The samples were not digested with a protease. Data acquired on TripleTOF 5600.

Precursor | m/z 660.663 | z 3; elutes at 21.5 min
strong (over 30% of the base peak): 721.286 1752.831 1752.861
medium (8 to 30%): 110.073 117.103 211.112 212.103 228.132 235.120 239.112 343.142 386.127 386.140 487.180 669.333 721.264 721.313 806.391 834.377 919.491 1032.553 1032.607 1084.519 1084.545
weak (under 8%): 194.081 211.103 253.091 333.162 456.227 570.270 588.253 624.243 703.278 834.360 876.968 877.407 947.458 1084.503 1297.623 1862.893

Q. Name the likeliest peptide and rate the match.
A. VQPNMLNVHLLPHTHDD
Match confidence: almost certain

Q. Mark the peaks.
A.
immonium H 110.073
b2-NH3 211.112
int. PN 212.103
b2 228.132
int. PH 235.120
int. HT 239.112
int. HD 253.091
int. PNM 343.142
y3 386.127
int. PNML 456.227
y4 487.180
b5 570.270
int. PHTHD 588.253
y5 624.243
int. PNMLNV 669.333
y6-H2O 703.278
y6 721.286
y7 834.377
y8 947.458
y9 1084.519
y11 1297.623
y15 1752.861
y16-H2O 1862.893